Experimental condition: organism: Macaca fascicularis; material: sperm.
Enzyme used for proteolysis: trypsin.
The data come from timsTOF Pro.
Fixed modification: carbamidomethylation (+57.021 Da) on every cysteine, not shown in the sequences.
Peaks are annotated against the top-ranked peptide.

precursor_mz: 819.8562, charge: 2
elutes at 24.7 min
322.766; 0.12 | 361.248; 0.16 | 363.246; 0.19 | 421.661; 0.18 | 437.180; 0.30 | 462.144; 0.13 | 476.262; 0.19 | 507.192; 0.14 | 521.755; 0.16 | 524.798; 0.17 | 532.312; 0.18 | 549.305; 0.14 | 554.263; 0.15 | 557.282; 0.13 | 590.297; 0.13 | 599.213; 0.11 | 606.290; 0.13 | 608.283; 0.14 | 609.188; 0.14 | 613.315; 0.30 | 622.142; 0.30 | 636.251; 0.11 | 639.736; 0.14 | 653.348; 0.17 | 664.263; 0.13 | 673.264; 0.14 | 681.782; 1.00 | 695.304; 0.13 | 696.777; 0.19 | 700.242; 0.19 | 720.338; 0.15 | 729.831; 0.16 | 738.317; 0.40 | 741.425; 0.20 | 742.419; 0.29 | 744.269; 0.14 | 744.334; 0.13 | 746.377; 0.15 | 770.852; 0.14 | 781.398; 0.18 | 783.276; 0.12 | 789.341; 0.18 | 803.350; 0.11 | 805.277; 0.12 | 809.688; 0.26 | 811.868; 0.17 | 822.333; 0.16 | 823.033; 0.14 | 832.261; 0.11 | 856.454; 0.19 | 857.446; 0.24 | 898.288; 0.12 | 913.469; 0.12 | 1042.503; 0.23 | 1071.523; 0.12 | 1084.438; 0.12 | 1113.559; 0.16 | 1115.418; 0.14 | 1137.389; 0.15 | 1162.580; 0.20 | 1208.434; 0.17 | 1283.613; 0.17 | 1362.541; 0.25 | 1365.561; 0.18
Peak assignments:
- 361.248: y3
- 741.425: y7
- 856.454: y8
- 1042.503: y10
- 521.755: y10^2
- 1362.541: y12
- 681.782: y12^2
- 738.317: y13^2
- 437.180: b3
- 783.276: b6
- 898.288: b7
- 639.736: b11^2
- 673.264: y12-17^2
- 729.831: y13-17^2
Likeliest peptide: YICCGEDHTAALTK (more likely than not, 65%)
Precursor neutral mass: 1637.698 Da